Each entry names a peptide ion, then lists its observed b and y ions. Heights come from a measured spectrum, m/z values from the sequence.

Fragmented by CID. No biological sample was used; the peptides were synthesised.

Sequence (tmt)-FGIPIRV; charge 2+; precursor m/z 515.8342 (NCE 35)
274.19[1%] [y2] 377.24[13%] [b1] 387.27[1%] [y3] 434.26[18%] [b2] 457.29[75%] [b6++] 484.32[24%] [y4] 547.34[100%] [b3] 597.41[4%] [y5] 644.40[3%] [b4] 654.43[36%] [y6]
757.48[44%] [b5]

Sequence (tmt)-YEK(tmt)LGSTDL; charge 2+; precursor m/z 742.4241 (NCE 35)
393.23[3%] [b1] 496.81[6%] [b4++] 522.28[5%] [b2] 525.32[4%] [b5++] 568.84[8%] [b6++] 605.31[3%] [y6] 619.36[6%] [b7++] 676.88[100%] [b8++] 879.53[1%] [b3] 962.57[5%] [y7]
992.62[1%] [b4] 1091.61[3%] [y8]

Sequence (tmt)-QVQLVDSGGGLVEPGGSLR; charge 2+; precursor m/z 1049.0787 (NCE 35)
358.23[14%] [b1] 375.24[4%] [y3] 432.26[2%] [y4] 457.30[12%] [b2] 464.27[5%] [y9++] 489.28[7%] [y5] 549.80[2%] [y12++] 585.36[23%] [b3] 586.33[71%] [y6] 593.31[2%] [y13++]
698.44[27%] [b4] 700.36[11%] [y15++] 715.37[15%] [y7] 756.90[7%] [y16++] 797.51[24%] [b5] 814.44[7%] [y8] 820.93[3%] [y17++] 870.47[5%] [y18++] 912.54[100%] [b6] 927.53[6%] [y9]
984.55[76%] [y10] 999.57[6%] [b7] 1041.57[8%] [y11] 1056.59[7%] [b8] 1098.59[11%] [y12] 1113.61[7%] [b9] 1170.63[9%] [b10] 1185.62[77%] [y13] 1283.72[18%] [b11] 1300.65[22%] [y14]
1382.78[16%] [b12] 1399.72[20%] [y15] 1511.83[48%] [b13] 1512.80[27%] [y16] 1640.86[10%] [y17] 1722.92[2%] [b16] 1739.93[16%] [y18] 1923.04[9%] [b18]

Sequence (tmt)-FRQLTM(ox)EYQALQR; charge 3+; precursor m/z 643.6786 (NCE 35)
487.30[33%] [y4] 576.31[67%] [b7++] 615.36[33%] [y5] 721.87[33%] [b9++] 757.39[100%] [b10++] 778.42[67%] [y6] 877.96[67%] [b12++]

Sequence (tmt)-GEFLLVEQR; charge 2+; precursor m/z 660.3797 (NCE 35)
287.19[8%] [b1] 303.18[68%] [y2] 416.23[20%] [b2] 432.22[5%] [y3] 531.29[8%] [y4] 563.30[17%] [b3] 644.37[10%] [y5] 676.39[35%] [b4] 757.46[9%] [y6] 789.47[65%] [b5]
888.54[50%] [b6] 904.53[25%] [y7] 1017.58[100%] [b7] 1033.57[6%] [y8] 1145.64[16%] [b8]

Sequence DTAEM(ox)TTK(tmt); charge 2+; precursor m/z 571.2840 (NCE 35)
217.08[3%] [b2] 288.12[9%] [b3] 363.21[8%] [y4++] 376.28[100%] [y1] 417.16[33%] [b4] 427.73[34%] [y5++] 463.25[81%] [y6++] 477.32[96%] [y2] 513.77[17%] [y7++] 564.20[22%] [b5]
578.37[70%] [y3] 665.24[39%] [b6] 725.41[68%] [y4] 766.29[26%] [b7] 854.45[10%] [y5] 925.49[4%] [y6]

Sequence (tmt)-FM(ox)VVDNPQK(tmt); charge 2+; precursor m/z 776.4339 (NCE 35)
376.28[15%] [y1] 377.24[12%] [b1] 504.33[2%] [y2] 524.27[7%] [b2] 601.39[26%] [y3] 623.34[8%] [b3] 715.43[100%] [y4] 722.41[12%] [b4] 830.46[22%] [y5] 837.44[67%] [b5]
929.53[9%] [y6] 951.48[16%] [b6] 1028.59[8%] [y7] 1175.63[7%] [y8] 1176.59[4%] [b8]

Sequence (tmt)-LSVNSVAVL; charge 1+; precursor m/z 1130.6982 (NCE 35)
343.25[2%] [b1] 430.29[3%] [b2] 529.35[6%] [b3] 643.40[10%] [b4] 730.43[20%] [b5] 829.50[41%] [b6] 900.54[70%] [b7] 999.60[100%] [b8]

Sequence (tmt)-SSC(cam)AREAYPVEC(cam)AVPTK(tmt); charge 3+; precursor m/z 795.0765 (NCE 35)
287.69[1%] [y3++] 376.28[9%] [y1] 396.21[1%] [b5++] 460.73[2%] [b6++] 477.32[4%] [y2] 496.25[1%] [b7++] 564.26[3%] [b3] 566.82[4%] [y8++] 574.38[87%] [y3] 577.78[4%] [b8++]
615.34[1%] [y9++] 626.30[4%] [b9++] 635.30[1%] [b4] 673.44[12%] [y4] 675.84[9%] [b10++] 696.87[2%] [y10++] 732.39[3%] [y11++] 740.36[23%] [b11++] 744.48[10%] [y5] 820.37[18%] [b12++]
855.89[60%] [b13++] 904.51[8%] [y6] 905.43[100%] [b14++] 910.48[1%] [y14++] 990.50[1%] [y15++] 991.48[1%] [b7] 1004.48[3%] [b16++] 1033.55[6%] [y7] 1154.55[7%] [b8] 1229.68[2%] [y9]
1350.67[2%] [b10] 1479.71[1%] [b11] 1710.78[1%] [b13] 1809.85[4%] [b14]